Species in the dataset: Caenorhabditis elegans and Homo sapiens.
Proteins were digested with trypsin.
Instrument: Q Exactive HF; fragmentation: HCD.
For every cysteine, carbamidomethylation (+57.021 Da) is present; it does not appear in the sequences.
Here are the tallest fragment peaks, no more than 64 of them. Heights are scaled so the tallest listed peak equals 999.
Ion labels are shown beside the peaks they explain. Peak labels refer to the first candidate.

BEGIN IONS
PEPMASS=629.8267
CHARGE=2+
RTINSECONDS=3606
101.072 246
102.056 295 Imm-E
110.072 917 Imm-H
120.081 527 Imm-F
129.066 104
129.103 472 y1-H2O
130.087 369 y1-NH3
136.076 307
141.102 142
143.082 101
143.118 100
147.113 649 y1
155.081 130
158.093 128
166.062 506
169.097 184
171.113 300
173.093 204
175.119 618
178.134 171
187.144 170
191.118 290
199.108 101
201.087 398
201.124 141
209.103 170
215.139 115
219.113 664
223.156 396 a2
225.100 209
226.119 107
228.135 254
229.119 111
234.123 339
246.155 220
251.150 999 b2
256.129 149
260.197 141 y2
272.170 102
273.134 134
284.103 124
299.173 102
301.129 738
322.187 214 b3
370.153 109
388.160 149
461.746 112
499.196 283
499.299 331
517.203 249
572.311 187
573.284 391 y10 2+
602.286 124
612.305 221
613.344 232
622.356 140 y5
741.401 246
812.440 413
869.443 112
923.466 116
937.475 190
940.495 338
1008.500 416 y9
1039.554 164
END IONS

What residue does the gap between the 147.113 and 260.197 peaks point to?
Gap 113.084: leucine or isoleucine (L/I), residue mass 113.084.

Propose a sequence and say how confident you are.
1. LHAAEDFNTLK, probability 0.99

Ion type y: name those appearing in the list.
y1, y2, y5, y9 and y10.

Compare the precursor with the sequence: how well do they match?
The theoretical m/z is 629.8250, which gives an error of +2.8 ppm.